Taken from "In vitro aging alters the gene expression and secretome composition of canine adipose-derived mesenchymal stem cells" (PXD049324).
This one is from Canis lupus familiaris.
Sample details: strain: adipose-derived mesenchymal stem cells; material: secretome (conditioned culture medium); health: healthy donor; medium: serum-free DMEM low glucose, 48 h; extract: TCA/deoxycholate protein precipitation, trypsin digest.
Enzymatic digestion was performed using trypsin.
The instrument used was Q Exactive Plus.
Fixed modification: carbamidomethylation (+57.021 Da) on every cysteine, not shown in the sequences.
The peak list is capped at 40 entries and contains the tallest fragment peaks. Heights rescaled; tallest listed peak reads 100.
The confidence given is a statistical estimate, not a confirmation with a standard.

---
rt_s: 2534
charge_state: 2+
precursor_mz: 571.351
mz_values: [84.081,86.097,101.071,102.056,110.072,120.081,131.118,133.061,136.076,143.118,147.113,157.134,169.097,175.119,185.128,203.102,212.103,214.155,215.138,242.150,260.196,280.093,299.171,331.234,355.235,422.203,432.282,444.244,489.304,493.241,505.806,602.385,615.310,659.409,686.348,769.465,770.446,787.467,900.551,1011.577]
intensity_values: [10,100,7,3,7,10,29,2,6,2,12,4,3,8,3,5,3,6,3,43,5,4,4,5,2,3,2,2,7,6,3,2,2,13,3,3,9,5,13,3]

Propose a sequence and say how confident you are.
LQIQGLGTALK (prob. 99%)

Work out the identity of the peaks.
86.097 L/I immonium; 242.150 b2; 900.551 y9; 659.409 y7; 147.113 y1; 84.081 K-NH3 immonium; 770.446 y8-NH3; 489.304 y5; 101.071 Q immonium; 214.155 a2; 787.467 y8; 260.196 y2; 331.234 y3; 299.171 int IQG; 157.134 int AL-CO; 505.806 y10-H2O++; 185.128 int AL; 1011.577 y10-NH3; 432.282 y4; 602.385 y6; 355.235 b3

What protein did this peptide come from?
ERO1-like protein alpha (ERO1A, A0A8I3MR85), residues 583 to 593 (shared; other genes: 1).

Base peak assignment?
For m/z 86.097, the assignment is L/I immonium: the immonium ion of leucine or isoleucine.

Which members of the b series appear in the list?
b2 and b3.